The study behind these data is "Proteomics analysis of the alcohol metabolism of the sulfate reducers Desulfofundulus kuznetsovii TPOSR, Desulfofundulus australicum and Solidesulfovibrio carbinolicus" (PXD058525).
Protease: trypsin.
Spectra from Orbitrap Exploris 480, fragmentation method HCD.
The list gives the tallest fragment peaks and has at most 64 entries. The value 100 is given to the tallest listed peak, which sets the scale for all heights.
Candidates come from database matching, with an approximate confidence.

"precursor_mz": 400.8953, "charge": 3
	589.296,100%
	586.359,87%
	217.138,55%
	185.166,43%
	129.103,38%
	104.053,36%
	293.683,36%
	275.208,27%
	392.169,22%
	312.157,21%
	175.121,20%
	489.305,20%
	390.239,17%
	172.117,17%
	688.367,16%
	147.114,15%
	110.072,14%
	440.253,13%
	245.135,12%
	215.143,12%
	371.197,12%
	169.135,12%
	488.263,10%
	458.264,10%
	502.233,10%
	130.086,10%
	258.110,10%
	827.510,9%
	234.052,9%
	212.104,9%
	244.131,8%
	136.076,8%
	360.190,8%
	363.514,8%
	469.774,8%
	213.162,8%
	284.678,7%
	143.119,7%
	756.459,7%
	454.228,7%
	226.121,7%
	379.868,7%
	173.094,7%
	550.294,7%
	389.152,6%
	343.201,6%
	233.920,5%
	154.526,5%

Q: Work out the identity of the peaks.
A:
147.114,y1 +K
275.208,y2 +K
390.239,y3 +D
489.305,y4 +V
586.359,y5 +P
293.683,y5(2+)
756.459,y7 +GL
827.510,y8 +A
245.135,b2 +MI
502.233,b5 +EAG
129.103,y1-H2O
130.086,y1-NH3
284.678,y5-H2O(2+)
469.774,y9-H2O(2+)
217.138,a2
244.131,internal DK
258.110,internal EAG
312.157,internal PVD
343.201,internal VDK
371.197,internal IEAG
440.253,internal PVDK
104.053,Imm-M

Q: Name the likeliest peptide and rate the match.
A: MIEAGLPVDKK 0.99